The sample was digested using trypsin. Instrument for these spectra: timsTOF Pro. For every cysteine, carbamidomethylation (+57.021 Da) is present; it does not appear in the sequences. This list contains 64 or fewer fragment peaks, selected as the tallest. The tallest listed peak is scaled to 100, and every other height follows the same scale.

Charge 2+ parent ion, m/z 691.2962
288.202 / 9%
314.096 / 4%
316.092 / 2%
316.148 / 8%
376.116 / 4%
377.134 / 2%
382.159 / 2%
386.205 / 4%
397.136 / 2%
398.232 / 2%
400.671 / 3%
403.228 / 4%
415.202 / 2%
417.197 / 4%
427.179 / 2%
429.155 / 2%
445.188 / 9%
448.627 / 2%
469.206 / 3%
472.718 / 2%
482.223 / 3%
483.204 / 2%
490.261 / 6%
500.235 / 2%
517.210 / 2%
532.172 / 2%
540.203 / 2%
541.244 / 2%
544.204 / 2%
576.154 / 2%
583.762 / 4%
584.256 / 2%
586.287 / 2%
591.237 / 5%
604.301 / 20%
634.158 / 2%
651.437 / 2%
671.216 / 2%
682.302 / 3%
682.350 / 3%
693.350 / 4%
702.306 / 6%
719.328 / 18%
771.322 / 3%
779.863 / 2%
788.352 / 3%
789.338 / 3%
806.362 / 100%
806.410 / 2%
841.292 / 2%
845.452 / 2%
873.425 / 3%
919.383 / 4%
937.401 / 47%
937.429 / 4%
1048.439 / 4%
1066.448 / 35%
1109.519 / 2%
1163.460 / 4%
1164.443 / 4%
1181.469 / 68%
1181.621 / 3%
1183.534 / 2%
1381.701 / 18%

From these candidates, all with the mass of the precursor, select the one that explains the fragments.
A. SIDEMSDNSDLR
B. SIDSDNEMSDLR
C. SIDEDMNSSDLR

It is A, SIDEMSDNSDLR.

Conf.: very strong
Explained peaks: y7 (806.362), y10 (1181.469), y8 (937.401), y9 (1066.448), y5 (604.301), y6 (719.328), y2 (288.202), b4 (445.188), b3 (316.148), y6-NH3 (702.306), y4 (490.261), y10++ (591.237), y10-NH3 (1164.443), y3-NH3 (386.205), y3 (403.228), a4 (417.197), y10-H2O (1163.460), y8-H2O (919.383), DEM internal (376.116), y9-H2O (1048.439), y7-NH3 (789.338), y7-H2O (788.352), y8++ (469.206), b4-H2O (427.179), y5-H2O (586.287)